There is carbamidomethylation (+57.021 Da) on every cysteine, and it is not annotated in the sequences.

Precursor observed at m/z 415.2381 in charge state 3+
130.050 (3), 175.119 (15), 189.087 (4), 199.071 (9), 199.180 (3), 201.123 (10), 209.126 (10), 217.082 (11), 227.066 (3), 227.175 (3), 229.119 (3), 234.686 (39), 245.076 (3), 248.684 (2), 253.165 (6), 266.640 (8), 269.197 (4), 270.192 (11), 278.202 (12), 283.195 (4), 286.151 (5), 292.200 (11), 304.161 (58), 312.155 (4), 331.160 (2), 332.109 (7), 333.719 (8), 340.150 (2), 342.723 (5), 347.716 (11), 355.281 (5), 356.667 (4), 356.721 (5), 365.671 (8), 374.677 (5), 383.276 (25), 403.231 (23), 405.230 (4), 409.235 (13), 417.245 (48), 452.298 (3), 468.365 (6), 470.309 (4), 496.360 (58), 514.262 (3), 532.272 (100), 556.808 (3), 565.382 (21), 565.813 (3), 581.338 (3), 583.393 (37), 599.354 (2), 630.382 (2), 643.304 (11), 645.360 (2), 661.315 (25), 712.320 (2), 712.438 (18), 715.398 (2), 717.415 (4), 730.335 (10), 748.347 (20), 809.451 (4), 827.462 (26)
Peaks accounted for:
175.12 → y1
304.16 → y2
417.25 → y3
209.13 → y3 2+
532.27 → y4
266.64 → y4 2+
661.32 → y5
331.16 → y5 2+
748.35 → y6
374.68 → y6 2+
565.81 → y9 2+
270.19 → b2
383.28 → b3
496.36 → b4
248.68 → b4 2+
583.39 → b5
292.20 → b5 2+
712.44 → b6
356.72 → b6 2+
827.46 → b7
286.15 → y2-H2O
514.26 → y4-H2O
643.30 → y5-H2O
730.34 → y6-H2O
365.67 → y6-H2O 2+
556.81 → y9-H2O 2+
253.17 → b2-NH3
565.38 → b5-H2O
283.20 → b5-H2O 2+
347.72 → b6-H2O 2+
809.45 → b7-H2O
405.23 → b7-H2O 2+
355.28 → a3
468.37 → a4
409.24 → parent-H2O 3+
189.09 → int. SE-CO
199.07 → int. SE-H2O
199.18 → int. IL-CO
201.12 → int. LS
217.08 → int. SE
227.07 → int. ED-H2O
227.18 → int. IL
229.12 → int. DI
245.08 → int. ED
332.11 → int. SED
470.31 → int. RILS
Putative IDs:
1) LRILSEDIER | 99%
Modifications: none | Formula: C53H94N16O18 | Theoretical neutral mass: 1242.6932 Da | Precursor mass error: -0.6 ppm | Explained intensity: 84% | Precursor neutral mass: 1242.692 Da

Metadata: Sample details: run type: standard. Fragment ions were generated by HCD. Material: synthetic peptides.